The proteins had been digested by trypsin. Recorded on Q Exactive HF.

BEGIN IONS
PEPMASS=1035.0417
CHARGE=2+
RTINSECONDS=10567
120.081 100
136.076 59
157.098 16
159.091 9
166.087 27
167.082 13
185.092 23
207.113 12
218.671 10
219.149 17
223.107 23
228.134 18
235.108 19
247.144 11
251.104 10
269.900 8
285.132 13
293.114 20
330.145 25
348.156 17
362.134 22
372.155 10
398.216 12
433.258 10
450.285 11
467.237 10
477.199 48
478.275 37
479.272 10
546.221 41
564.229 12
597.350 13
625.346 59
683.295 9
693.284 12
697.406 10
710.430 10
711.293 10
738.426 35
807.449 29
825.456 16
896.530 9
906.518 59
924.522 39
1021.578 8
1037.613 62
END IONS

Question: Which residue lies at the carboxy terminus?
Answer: Phenylalanine, written F.

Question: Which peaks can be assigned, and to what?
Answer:
  166.087 y1 +F
  223.107 y2 +G
  228.134 b2 +LN
  478.275 b4 +IH
  625.346 b5 +F
  738.426 b6 +L
  825.456 b7 +S
  924.522 b8 +V
  1037.613 b9 +I
  807.449 b7-H2O
  906.518 b8-H2O
  450.285 a4
  597.350 a5
  710.430 a6
  896.530 a8
  157.098 internal-VG
  167.082 internal-PS-H2O
  185.092 internal-PS
  207.113 internal-SF-CO
  219.149 internal-FV-CO
  235.108 internal-SF
  247.144 internal-FV
  251.104 internal-SY
  285.132 internal-HF
  293.114 internal-YE
  330.145 internal-PSY-H2O
  348.156 internal-PSY
  398.216 internal-IHF
  477.199 internal-PSYE
  564.229 internal-PSYES
  711.293 internal-PSYESF
  120.081 imm(F)
  136.076 imm(Y)

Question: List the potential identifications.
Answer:
1. LNIHFLSVIPSYESFVGF, confident

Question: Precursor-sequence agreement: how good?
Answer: The m/z should be 1035.0408 in theory, so the error is +0.9 ppm.

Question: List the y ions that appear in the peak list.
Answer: y1 and y2.

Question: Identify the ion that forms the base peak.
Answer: The peak at m/z 120.081 is assigned to imm(F), which represents the immonium ion of phenylalanine.

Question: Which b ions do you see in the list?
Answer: b2, b4, b5, b6, b7, b8 and b9.